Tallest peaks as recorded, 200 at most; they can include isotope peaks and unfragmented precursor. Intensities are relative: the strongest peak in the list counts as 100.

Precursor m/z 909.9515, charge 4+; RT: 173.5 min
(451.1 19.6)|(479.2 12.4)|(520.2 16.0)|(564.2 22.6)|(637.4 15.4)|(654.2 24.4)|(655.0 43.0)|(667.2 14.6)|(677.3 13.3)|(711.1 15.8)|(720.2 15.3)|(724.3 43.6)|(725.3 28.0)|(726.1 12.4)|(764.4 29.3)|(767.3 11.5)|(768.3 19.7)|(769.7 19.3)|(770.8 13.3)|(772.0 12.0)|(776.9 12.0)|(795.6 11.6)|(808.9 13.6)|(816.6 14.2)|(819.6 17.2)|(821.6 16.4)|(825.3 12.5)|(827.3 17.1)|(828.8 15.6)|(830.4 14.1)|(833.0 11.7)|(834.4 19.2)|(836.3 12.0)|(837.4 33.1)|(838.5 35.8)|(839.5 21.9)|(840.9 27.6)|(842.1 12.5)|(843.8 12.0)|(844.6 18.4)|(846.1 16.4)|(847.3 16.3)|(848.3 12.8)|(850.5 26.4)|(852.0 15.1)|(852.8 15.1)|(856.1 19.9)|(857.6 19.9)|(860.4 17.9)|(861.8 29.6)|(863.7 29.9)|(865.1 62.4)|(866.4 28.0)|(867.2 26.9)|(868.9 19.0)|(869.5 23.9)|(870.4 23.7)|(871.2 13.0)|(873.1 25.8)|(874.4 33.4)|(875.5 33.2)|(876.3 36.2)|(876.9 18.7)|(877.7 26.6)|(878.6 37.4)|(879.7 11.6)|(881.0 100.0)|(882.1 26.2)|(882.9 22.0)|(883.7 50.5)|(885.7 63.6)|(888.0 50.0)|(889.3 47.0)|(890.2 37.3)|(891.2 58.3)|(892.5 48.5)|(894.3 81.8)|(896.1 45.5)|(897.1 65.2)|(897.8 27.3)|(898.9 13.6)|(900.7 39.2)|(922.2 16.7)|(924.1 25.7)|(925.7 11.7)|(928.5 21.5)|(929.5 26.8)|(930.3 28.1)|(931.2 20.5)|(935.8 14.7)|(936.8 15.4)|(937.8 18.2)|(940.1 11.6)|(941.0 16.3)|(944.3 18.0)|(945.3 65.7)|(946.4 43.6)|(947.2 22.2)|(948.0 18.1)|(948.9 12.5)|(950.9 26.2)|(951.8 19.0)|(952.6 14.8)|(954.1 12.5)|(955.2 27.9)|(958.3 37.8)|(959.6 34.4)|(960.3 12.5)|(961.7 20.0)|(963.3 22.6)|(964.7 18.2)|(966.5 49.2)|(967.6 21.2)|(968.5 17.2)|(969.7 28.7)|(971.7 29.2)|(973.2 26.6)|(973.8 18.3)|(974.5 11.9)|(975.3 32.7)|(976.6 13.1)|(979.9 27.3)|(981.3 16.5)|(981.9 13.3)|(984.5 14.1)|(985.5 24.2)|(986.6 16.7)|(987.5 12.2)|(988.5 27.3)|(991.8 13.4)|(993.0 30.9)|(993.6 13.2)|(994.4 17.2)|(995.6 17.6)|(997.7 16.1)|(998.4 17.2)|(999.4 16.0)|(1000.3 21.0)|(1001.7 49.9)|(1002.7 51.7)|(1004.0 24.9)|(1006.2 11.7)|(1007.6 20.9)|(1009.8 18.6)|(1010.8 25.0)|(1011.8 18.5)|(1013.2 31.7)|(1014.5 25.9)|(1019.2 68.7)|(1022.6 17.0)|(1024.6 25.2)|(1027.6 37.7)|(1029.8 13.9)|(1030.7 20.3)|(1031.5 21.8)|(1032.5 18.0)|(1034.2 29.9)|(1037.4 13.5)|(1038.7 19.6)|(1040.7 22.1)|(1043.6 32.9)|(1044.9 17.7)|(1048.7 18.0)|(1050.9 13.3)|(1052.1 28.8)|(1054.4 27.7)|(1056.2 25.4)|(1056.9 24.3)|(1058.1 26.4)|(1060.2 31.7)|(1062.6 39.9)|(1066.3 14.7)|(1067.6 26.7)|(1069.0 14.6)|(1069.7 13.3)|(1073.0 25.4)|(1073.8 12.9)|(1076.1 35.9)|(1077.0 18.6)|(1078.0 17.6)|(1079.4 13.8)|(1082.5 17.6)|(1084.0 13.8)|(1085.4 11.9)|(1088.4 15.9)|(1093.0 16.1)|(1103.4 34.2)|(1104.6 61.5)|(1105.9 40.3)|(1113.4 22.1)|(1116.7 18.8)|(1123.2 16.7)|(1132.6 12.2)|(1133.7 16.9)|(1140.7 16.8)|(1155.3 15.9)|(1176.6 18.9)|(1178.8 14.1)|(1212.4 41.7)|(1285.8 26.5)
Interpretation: unidentified
Precursor neutral mass: 3635.777 Da

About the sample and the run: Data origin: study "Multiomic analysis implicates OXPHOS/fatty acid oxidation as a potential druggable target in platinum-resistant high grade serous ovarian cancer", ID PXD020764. organism=Homo sapiens. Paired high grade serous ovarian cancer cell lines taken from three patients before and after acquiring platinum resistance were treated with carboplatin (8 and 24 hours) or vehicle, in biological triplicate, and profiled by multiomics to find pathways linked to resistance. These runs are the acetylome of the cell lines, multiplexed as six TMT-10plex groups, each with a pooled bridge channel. Sample details: material: cells; health: high grade serous ovarian cancer; extract: acetyl-lysine peptide enrichment (acetylome); multiplexed conditions: cell line pairs (platinum-sensitive and resistant), carboplatin 8 h, 24 h or vehicle, plus bridge channel. Cleavage enzyme: trypsin. Fragmentation by CID; spectra measured on Orbitrap Fusion. Expect fragment mass errors of up to 0.5 m/z.